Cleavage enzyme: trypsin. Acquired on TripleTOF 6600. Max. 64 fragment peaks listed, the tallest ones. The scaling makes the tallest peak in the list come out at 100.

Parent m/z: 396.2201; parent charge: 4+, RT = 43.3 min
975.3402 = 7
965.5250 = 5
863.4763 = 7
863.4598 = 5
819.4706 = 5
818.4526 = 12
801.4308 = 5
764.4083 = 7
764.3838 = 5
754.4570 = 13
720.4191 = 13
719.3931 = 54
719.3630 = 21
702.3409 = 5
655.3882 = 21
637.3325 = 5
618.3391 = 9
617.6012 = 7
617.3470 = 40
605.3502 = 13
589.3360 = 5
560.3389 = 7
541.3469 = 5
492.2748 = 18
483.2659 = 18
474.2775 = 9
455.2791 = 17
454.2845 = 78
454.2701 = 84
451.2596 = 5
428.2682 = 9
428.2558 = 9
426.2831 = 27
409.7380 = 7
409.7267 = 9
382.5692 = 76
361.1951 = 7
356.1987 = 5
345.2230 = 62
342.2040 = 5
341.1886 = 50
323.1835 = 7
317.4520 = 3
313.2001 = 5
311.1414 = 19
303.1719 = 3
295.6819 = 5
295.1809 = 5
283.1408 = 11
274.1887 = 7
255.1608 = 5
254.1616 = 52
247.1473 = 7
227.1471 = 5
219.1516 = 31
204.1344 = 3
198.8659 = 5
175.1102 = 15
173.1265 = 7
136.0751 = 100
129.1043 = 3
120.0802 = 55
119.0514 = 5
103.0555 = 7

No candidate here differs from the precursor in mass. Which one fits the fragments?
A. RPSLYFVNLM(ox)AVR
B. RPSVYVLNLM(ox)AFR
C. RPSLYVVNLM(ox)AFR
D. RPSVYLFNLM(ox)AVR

The answer is RPSLYFVNLM(ox)AVR, option A. How many b and y ions does each candidate match? 16 for A, 2 for B, 6 for C and 9 for D.

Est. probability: 99%
Peak identities: 136.0751 -> immonium Y, 454.2701 -> b4, 345.2230 -> y3, 120.0802 -> immonium F, 719.3931 -> y6, 254.1616 -> b2, 341.1886 -> b3, 617.3470 -> b5, 219.1516 -> int(FV-28), 426.2831 -> a4, 655.3882 -> y6-64, 311.1414 -> int(YF), 492.2748 -> y4, 483.2659 -> y8^2, 455.2791 -> b4 isotope, 754.4570 -> y7-64, 605.3502 -> y5, 818.4526 -> y7, 283.1408 -> int(YF-28), 409.7267 -> y7^2, 428.2558 -> y4-64, 474.2775 -> int(FVNL), 247.1473 -> int(FV), 274.1887 -> y2, 323.1835 -> b3-18, 764.4083 -> b6, 863.4763 -> b7, 255.1608 -> b2 isotope, 313.2001 -> a3, 451.2596 -> y8-64^2, 541.3469 -> y5-64, 702.3409 -> y6-17, 801.4308 -> y7-17, 965.5250 -> y8, 303.1719 -> y5^2